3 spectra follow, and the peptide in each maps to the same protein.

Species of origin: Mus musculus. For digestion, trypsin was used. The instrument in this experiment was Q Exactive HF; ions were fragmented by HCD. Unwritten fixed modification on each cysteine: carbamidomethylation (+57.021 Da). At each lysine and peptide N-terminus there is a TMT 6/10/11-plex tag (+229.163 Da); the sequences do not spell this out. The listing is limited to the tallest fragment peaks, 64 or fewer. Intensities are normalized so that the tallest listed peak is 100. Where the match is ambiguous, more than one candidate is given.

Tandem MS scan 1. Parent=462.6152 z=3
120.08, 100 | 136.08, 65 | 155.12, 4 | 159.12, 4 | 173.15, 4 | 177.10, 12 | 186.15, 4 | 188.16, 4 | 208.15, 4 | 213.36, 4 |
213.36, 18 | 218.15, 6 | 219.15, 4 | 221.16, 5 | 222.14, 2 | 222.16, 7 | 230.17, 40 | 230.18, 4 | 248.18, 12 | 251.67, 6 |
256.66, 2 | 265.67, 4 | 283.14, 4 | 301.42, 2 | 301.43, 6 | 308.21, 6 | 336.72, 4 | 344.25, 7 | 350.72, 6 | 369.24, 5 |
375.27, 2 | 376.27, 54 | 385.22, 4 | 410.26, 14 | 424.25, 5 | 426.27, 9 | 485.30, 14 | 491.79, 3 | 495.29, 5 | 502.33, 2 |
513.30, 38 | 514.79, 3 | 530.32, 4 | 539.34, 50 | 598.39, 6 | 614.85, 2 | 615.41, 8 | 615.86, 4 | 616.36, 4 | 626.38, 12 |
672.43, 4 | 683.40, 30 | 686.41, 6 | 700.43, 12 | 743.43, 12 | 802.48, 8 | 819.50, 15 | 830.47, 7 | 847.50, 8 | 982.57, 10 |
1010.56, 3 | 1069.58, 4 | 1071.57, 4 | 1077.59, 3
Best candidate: RGSLGFYK
How sure: 0.99
Assigned peaks:
120.08, 100 [Imm-F] | 136.08, 65 [Imm-Y] | 155.12, 4 [n/a] | 159.12, 4 [n/a] | 173.15, 4 [n/a] | 177.10, 12 [n/a] | 186.15, 4 [n/a] | 188.16, 4 [n/a] | 208.15, 4 [n/a] | 213.36, 4 [n/a] |
213.36, 18 [n/a] | 218.15, 6 [n/a] | 219.15, 4 [n/a] | 221.16, 5 [n/a] | 222.14, 2 [n/a] | 222.16, 7 [n/a] | 230.17, 40 [cleaved tag] | 230.18, 4 [n/a] | 248.18, 12 [n/a] | 251.67, 6 [n/a] |
256.66, 2 [b3-H2O 2+] | 265.67, 4 [b3 2+] | 283.14, 4 [n/a] | 301.42, 2 [n/a] | 301.43, 6 [n/a] | 308.21, 6 [n/a] | 336.72, 4 [n/a] | 344.25, 7 [n/a] | 350.72, 6 [b5 2+] | 369.24, 5 [n/a] |
375.27, 2 [n/a] | 376.27, 54 [y1] | 385.22, 4 [n/a] | 410.26, 14 [n/a] | 424.25, 5 [b6 2+] | 426.27, 9 [b2-NH3] | 485.30, 14 [n/a] | 491.79, 3 [y7-H2O 2+] | 495.29, 5 [n/a] | 502.33, 2 [a3] |
513.30, 38 [b3-NH3] | 514.79, 3 [n/a] | 530.32, 4 [b3] | 539.34, 50 [y2] | 598.39, 6 [n/a] | 614.85, 2 [n/a] | 615.41, 8 [n/a] | 615.86, 4 [n/a] | 616.36, 4 [n/a] | 626.38, 12 [b4-NH3] |
672.43, 4 [a5] | 683.40, 30 [b5-NH3] | 686.41, 6 [y3] | 700.43, 12 [b5] | 743.43, 12 [y4] | 802.48, 8 [n/a] | 819.50, 15 [a6] | 830.47, 7 [b6-NH3] | 847.50, 8 [b6] | 982.57, 10 [a7] |
1010.56, 3 [b7] | 1069.58, 4 [n/a] | 1071.57, 4 [n/a] | 1077.59, 3 [n/a]

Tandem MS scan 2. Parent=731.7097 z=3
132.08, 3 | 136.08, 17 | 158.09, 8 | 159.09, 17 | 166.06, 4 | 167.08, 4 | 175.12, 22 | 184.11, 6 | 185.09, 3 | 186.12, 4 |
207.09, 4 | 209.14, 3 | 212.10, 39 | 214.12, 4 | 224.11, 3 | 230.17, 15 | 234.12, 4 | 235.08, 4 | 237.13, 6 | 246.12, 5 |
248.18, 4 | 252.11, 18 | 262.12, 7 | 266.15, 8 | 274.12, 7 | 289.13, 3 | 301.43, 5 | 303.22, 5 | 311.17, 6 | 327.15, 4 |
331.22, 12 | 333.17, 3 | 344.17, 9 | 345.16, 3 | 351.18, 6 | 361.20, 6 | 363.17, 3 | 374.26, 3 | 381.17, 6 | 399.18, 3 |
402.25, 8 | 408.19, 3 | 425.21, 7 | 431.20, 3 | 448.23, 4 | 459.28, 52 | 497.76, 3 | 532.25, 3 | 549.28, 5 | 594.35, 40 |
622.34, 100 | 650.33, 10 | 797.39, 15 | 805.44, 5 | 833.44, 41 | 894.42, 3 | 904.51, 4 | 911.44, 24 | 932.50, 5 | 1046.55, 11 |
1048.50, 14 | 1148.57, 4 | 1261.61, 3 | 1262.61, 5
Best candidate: TAGYPNVNVHNFTTSWR
How sure: 0.99
Assigned peaks:
132.08, 3 [n/a] | 136.08, 17 [Imm-Y] | 158.09, 8 [y1-NH3] | 159.09, 17 [Imm-W] | 166.06, 4 [n/a] | 167.08, 4 [n/a] | 175.12, 22 [y1] | 184.11, 6 [int. PN-CO] | 185.09, 3 [n/a] | 186.12, 4 [int. NV-CO] |
207.09, 4 [n/a] | 209.14, 3 [int. VH-CO] | 212.10, 39 [int. PN] | 214.12, 4 [int. NV] | 224.11, 3 [int. HN-CO] | 230.17, 15 [cleaved tag] | 234.12, 4 [int. NF-CO] | 235.08, 4 [n/a] | 237.13, 6 [int. VH] | 246.12, 5 [int. SW-CO] |
248.18, 4 [n/a] | 252.11, 18 [int. HN] | 262.12, 7 [int. NF] | 266.15, 8 [n/a] | 274.12, 7 [int. SW] | 289.13, 3 [n/a] | 301.43, 5 [n/a] | 303.22, 5 [a1] | 311.17, 6 [int. PNV] | 327.15, 4 [n/a] |
331.22, 12 [b1] | 333.17, 3 [n/a] | 344.17, 9 [y2-NH3] | 345.16, 3 [int. NFT-H2O] | 351.18, 6 [int. NVH] | 361.20, 6 [y2] | 363.17, 3 [int. NFT] | 374.26, 3 [a2] | 381.17, 6 [n/a] | 399.18, 3 [int. HNF] |
402.25, 8 [b2] | 408.19, 3 [n/a] | 425.21, 7 [int. PNVN] | 431.20, 3 [y3-NH3] | 448.23, 4 [y3] | 459.28, 52 [b3] | 497.76, 3 [n/a] | 532.25, 3 [y4-NH3] | 549.28, 5 [y4] | 594.35, 40 [a4] |
622.34, 100 [b4] | 650.33, 10 [y5] | 797.39, 15 [y6] | 805.44, 5 [a6] | 833.44, 41 [b6] | 894.42, 3 [y7-NH3] | 904.51, 4 [a7] | 911.44, 24 [y7] | 932.50, 5 [b7] | 1046.55, 11 [b8] |
1048.50, 14 [y8] | 1148.57, 4 [n/a] | 1261.61, 3 [y10] | 1262.61, 5 [n/a]

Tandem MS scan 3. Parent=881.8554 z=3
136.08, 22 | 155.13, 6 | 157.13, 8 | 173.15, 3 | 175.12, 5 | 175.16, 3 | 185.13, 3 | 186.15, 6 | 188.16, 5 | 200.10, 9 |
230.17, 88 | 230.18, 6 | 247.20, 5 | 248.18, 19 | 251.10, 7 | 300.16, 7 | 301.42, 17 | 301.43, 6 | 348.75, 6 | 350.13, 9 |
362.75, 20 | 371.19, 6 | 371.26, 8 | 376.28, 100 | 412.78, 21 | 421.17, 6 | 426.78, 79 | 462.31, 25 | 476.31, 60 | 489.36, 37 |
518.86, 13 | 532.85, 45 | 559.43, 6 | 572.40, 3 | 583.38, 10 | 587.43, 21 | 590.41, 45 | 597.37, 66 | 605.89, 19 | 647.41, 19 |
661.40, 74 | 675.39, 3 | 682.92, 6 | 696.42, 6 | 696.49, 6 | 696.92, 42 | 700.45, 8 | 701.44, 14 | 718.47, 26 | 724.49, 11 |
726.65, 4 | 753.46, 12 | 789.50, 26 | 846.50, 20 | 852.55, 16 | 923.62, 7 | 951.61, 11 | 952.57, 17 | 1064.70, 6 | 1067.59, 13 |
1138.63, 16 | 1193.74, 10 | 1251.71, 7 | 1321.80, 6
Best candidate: KHQVLEQALADYAQTIK
How sure: 0.99
Assigned peaks:
136.08, 22 [Imm-Y] | 155.13, 6 [n/a] | 157.13, 8 [int. AL-CO] | 173.15, 3 [n/a] | 175.12, 5 [n/a] | 175.16, 3 [n/a] | 185.13, 3 [int. AL] | 186.15, 6 [n/a] | 188.16, 5 [n/a] | 200.10, 9 [int. QA] |
230.17, 88 [cleaved tag] | 230.18, 6 [n/a] | 247.20, 5 [n/a] | 248.18, 19 [n/a] | 251.10, 7 [n/a] | 300.16, 7 [int. LAD] | 301.42, 17 [n/a] | 301.43, 6 [n/a] | 348.75, 6 [n/a] | 350.13, 9 [int. ADY] |
362.75, 20 [b2 2+] | 371.19, 6 [int. LEQ] | 371.26, 8 [n/a] | 376.28, 100 [y1] | 412.78, 21 [n/a] | 421.17, 6 [int. ADYA] | 426.78, 79 [b3 2+] | 462.31, 25 [n/a] | 476.31, 60 [b4 2+] | 489.36, 37 [y2] |
518.86, 13 [n/a] | 532.85, 45 [b5 2+] | 559.43, 6 [a1] | 572.40, 3 [y3-H2O] | 583.38, 10 [n/a] | 587.43, 21 [b1] | 590.41, 45 [y3] | 597.37, 66 [b6 2+] | 605.89, 19 [n/a] | 647.41, 19 [n/a] |
661.40, 74 [b7 2+] | 675.39, 3 [n/a] | 682.92, 6 [n/a] | 696.42, 6 [n/a] | 696.49, 6 [a2] | 696.92, 42 [b8 2+] | 700.45, 8 [y4-H2O] | 701.44, 14 [y4-NH3] | 718.47, 26 [y4] | 724.49, 11 [b2] |
726.65, 4 [n/a] | 753.46, 12 [b9 2+] | 789.50, 26 [y5] | 846.50, 20 [b11 2+] | 852.55, 16 [b3] | 923.62, 7 [a4] | 951.61, 11 [b4] | 952.57, 17 [y6] | 1064.70, 6 [b5] | 1067.59, 13 [y7] |
1138.63, 16 [y8] | 1193.74, 10 [b6] | 1251.71, 7 [y9] | 1321.80, 6 [b7]

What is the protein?
Spectrin beta chain (Sptbn2, Q68FG2).